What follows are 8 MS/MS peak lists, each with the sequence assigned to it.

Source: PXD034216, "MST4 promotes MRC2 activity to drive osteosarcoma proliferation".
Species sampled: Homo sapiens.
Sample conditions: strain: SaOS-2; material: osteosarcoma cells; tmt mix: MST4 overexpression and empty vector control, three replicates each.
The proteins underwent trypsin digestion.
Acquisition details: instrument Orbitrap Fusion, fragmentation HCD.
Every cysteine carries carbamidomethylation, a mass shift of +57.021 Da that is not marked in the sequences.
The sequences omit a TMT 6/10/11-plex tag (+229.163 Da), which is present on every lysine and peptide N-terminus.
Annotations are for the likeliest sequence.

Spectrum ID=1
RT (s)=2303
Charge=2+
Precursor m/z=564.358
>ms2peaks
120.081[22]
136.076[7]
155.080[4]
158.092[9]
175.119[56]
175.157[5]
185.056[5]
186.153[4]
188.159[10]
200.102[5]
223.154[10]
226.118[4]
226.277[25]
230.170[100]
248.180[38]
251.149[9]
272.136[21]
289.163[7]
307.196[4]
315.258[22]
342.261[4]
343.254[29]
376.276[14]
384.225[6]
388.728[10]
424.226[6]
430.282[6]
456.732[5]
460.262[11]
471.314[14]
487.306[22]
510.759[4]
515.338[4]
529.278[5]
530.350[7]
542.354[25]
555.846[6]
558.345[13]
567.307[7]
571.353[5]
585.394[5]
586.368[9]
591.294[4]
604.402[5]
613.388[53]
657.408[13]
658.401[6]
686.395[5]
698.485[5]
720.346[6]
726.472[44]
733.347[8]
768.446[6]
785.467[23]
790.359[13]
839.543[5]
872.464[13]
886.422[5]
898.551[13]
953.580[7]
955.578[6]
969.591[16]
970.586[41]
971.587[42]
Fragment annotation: {"175.119": "y1 +R", "289.163": "y2 +N", "515.338": "y4 +LI", "586.368": "y5 +A", "657.408": "y6 +A", "785.467": "y7 +Q", "343.254": "b1 +L", "471.314": "b2 +Q", "542.354": "b3 +A", "613.388": "b4 +A", "726.472": "b5 +L", "839.543": "b6 +I", "158.092": "y1-NH3", "272.136": "y2-NH3", "768.446": "y7-NH3", "315.258": "a1", "585.394": "a4", "555.846": "precursor-NH3++", "384.225": "internal QAAL", "230.170": "cleaved tag"}
Sequences that fit:
  LQAALINR (high, 99%)
Modified residues: only the fixed ones
Bonds covered: 7 of 7

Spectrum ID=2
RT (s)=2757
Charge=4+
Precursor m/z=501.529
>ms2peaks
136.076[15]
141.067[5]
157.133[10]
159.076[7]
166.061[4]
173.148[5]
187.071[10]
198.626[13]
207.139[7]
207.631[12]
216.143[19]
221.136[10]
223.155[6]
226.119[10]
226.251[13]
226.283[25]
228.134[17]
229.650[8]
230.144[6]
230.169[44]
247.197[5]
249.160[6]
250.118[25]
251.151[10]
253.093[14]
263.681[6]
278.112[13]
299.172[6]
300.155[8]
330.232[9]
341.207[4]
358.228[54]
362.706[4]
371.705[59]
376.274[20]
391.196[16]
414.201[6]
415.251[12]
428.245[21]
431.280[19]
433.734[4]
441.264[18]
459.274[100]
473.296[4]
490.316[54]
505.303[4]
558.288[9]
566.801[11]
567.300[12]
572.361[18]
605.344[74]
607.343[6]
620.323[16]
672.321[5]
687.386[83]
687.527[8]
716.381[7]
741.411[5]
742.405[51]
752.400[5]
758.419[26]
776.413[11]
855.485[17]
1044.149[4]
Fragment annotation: {"376.274": "y1 +K", "490.316": "y2 +N", "605.344": "y3 +D", "742.405": "y4 +H", "371.705": "y4++", "855.485": "y5 +L", "428.245": "y5++", "566.801": "y7++ +NY", "716.381": "y10++ +DAL", "358.228": "b1 +Q", "459.274": "b2 +T", "572.361": "b3 +L", "687.386": "b4 +D", "758.419": "b5 +A", "473.296": "y2-NH3", "558.288": "y7-NH3++", "441.264": "b2-H2O", "330.232": "a1", "431.280": "a2", "159.076": "internal DA-CO", "187.071": "internal DA", "223.155": "internal LH-CO", "228.134": "internal LN", "250.118": "internal NY-CO", "251.151": "internal LH", "253.093": "internal HD", "278.112": "internal NY", "299.172": "internal ALN", "300.155": "internal LDA", "391.196": "internal LNY", "136.076": "imm Y", "230.169": "cleaved tag", "567.300": "y7++ isotope"}
Sequences that fit:
  QTLDALNYLHDNK (high, 99%)
Modified residues: only the fixed ones
Bonds covered: 11 of 12

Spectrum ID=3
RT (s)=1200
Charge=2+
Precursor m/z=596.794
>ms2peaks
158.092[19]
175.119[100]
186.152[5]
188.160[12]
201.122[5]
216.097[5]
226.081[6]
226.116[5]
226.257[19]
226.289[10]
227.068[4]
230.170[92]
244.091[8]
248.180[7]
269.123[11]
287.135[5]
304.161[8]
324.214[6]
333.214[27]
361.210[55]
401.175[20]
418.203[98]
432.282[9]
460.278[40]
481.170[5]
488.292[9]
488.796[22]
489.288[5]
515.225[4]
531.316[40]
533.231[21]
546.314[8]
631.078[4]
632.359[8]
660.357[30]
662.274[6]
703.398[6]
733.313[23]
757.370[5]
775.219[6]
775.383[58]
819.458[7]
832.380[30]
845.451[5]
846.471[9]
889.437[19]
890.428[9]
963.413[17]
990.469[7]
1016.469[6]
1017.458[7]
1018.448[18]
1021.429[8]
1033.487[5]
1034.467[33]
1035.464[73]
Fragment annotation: {"175.119": "y1 +R", "304.161": "y2 +E", "418.203": "y3 +N", "533.231": "y4 +D", "662.274": "y5 +E", "733.313": "y6 +A", "832.380": "y7 +V", "361.210": "b1 +M", "460.278": "b2 +V", "531.316": "b3 +A", "660.357": "b4 +E", "775.383": "b5 +D", "158.092": "y1-NH3", "287.135": "y2-NH3", "401.175": "y3-NH3", "515.225": "y4-H2O", "757.370": "b5-H2O", "333.214": "a1", "432.282": "a2", "632.359": "a4", "216.097": "internal NE-CO", "226.081": "internal NE-H2O", "244.091": "internal NE", "230.170": "cleaved tag"}
Sequences that fit:
  MVAEDNER (high, 99%)
Modified residues: only the fixed ones
Bonds covered: 7 of 7

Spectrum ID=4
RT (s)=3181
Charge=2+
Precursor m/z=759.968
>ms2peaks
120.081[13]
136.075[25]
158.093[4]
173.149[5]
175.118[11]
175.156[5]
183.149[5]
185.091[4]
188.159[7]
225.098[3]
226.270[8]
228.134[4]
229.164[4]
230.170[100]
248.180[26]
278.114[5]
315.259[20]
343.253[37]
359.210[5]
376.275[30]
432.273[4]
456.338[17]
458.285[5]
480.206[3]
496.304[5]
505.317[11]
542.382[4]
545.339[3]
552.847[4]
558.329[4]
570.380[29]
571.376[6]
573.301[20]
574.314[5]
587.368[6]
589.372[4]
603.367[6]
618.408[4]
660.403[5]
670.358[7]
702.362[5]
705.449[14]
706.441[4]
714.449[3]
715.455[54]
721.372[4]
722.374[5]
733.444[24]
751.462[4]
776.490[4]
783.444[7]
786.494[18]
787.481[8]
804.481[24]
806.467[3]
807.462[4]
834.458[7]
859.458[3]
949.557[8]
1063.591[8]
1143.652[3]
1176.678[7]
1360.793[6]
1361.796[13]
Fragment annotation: {"376.275": "y1 +K", "505.317": "y2 +E", "715.455": "y4 +PL", "786.494": "y5 +A", "949.557": "y6 +Y", "1063.591": "y7 +N", "1176.678": "y8 +L", "343.253": "b1 +L", "456.338": "b2 +L", "570.380": "b3 +N", "733.444": "b4 +Y", "804.481": "b5 +A", "1143.652": "b8 +PLE", "315.259": "a1", "542.382": "a3", "705.449": "a4", "776.490": "a5", "228.134": "internal LN", "278.114": "internal NY", "136.075": "imm Y", "230.170": "cleaved tag"}
Sequences that fit:
  LLNYAPLEK (high, 99%)
Modified residues: only the fixed ones
Bonds covered: 7 of 8

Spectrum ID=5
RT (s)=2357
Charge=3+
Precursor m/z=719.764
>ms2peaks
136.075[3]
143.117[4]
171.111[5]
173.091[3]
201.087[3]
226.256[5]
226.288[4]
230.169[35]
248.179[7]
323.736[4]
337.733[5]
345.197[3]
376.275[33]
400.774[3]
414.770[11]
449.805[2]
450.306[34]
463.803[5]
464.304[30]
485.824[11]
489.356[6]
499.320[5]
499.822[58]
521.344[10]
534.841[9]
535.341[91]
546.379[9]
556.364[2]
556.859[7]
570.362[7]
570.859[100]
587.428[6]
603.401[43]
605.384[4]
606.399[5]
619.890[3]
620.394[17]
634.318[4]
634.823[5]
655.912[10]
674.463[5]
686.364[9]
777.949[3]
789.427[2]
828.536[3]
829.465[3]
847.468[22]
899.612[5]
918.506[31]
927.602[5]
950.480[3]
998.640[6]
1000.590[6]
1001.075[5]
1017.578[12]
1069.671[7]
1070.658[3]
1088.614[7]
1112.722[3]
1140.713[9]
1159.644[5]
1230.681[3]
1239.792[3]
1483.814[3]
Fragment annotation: {"376.275": "y1 +K", "489.356": "y2 +L", "546.379": "y3 +G", "603.401": "y4 +G", "847.468": "y6 +ED", "918.506": "y7 +A", "1017.578": "y8 +V", "1088.614": "y9 +A", "1159.644": "y10 +A", "1230.681": "y11 +A", "1483.814": "y14 +PGV", "587.428": "b1 +K", "674.463": "b2 +S", "337.733": "b2++", "828.536": "b4 +PG", "414.770": "b4++", "927.602": "b5 +V", "464.304": "b5++", "998.640": "b6 +A", "499.822": "b6++", "1069.671": "b7 +A", "535.341": "b7++", "1140.713": "b8 +A", "570.859": "b8++", "1239.792": "b9 +V", "620.394": "b9++", "655.912": "b10++ +A", "777.949": "b12++ +ED", "829.465": "y6-H2O", "899.612": "a5", "1112.722": "a8", "143.117": "internal VA-CO", "171.111": "internal VA", "173.091": "internal AE-CO", "201.087": "internal AE", "230.169": "cleaved tag"}
Sequences that fit:
  KSPGVAAAVAEDGGLK (high, 99%)
Modified residues: only the fixed ones
Bonds covered: 13 of 15

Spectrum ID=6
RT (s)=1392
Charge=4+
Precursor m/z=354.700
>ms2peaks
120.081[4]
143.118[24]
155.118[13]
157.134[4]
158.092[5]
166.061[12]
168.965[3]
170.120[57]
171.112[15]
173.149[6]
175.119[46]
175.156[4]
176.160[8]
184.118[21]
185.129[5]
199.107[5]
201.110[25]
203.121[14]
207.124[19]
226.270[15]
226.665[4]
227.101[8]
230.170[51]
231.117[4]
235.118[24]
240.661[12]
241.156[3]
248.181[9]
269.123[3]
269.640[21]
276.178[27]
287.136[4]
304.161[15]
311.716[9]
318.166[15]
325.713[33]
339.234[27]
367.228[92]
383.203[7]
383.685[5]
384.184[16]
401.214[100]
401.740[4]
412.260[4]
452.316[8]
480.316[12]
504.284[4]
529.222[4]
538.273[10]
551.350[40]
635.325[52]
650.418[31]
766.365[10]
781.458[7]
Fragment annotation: {"175.119": "y1 +R", "304.161": "y2 +E", "401.214": "y3 +P", "201.110": "y3++", "538.273": "y4 +H", "269.640": "y4++", "635.325": "y5 +P", "318.166": "y5++", "766.365": "y6 +M", "383.685": "y6++", "367.228": "b1 +H", "184.118": "b1++", "480.316": "b2 +L", "240.661": "b2++", "551.350": "b3 +A", "276.178": "b3++", "650.418": "b4 +V", "325.713": "b4++", "781.458": "b5 +M", "158.092": "y1-NH3", "287.136": "y2-NH3", "383.203": "y3-H2O", "384.184": "y3-NH3", "339.234": "a1", "452.316": "a2", "143.118": "internal AV-CO", "157.134": "internal LA-CO", "171.112": "internal AV", "185.129": "internal LA", "199.107": "internal PE-CO", "203.121": "internal VM-CO", "207.124": "internal PH-CO", "227.101": "internal PE", "231.117": "internal VM", "235.118": "internal PH", "230.170": "cleaved tag"}
Sequences that fit:
  HLAVMPHPER (high, 99%)
Modified residues: only the fixed ones
Bonds covered: 9 of 9

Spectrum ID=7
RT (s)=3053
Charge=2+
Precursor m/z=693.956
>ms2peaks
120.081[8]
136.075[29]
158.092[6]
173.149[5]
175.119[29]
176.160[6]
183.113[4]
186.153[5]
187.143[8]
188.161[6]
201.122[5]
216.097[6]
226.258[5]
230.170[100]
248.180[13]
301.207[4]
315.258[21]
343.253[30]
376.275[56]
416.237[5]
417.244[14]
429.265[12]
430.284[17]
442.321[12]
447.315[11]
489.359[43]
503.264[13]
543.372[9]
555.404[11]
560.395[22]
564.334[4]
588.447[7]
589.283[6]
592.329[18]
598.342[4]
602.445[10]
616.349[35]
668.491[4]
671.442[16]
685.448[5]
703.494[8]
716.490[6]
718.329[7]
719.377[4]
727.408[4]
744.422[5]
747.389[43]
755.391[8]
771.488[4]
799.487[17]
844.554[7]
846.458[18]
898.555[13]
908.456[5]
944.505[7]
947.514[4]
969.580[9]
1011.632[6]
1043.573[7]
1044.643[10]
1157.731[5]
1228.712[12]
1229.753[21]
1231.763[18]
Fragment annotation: {"376.275": "y1 +K", "489.359": "y2 +I", "716.490": "y4 +QV", "844.554": "y5 +Q", "1044.643": "y7 +SL", "343.253": "b1 +L", "430.284": "b2 +S", "543.372": "b3 +L", "671.442": "b4 +Q", "799.487": "b5 +Q", "898.555": "b6 +V", "1011.632": "b7 +I", "315.258": "a1", "771.488": "a5", "685.448": "precursor-NH3++", "230.170": "cleaved tag"}
Sequences that fit:
  LSLQQVIK (high, 99%)
Modified residues: only the fixed ones
Bonds covered: 7 of 7

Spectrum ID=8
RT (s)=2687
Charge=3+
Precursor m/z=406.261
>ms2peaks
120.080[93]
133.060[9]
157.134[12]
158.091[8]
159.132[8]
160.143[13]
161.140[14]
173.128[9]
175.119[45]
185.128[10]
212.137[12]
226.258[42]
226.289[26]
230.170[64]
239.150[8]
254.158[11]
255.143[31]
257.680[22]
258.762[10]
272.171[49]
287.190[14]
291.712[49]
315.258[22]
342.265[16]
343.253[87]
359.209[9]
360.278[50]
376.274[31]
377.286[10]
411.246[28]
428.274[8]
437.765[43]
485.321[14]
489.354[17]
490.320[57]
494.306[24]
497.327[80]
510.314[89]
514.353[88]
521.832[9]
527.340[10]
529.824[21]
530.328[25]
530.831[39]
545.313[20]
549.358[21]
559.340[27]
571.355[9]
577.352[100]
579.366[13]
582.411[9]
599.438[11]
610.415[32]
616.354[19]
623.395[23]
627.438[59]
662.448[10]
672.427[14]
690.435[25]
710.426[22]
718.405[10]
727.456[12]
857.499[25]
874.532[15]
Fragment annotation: {"175.119": "y1 +R", "272.171": "y2 +P", "428.274": "y3 +R", "527.340": "y4 +V", "727.456": "y6 +SI", "874.532": "y7 +F", "437.765": "y7++", "343.253": "b1 +L", "490.320": "b2 +F", "577.352": "b3 +S", "690.435": "b4 +I", "521.832": "b7++ +VRP", "158.091": "y1-NH3", "254.158": "y2-H2O", "255.143": "y2-NH3", "411.246": "y3-NH3", "510.314": "y4-NH3", "623.395": "y5-NH3", "710.426": "y6-NH3", "857.499": "y7-NH3", "559.340": "b3-H2O", "672.427": "b4-H2O", "315.258": "a1", "549.358": "a3", "120.080": "imm F", "230.170": "cleaved tag"}
Sequences that fit:
  LFSIVRPR (high, 99%)
Modified residues: only the fixed ones
Bonds covered: 7 of 7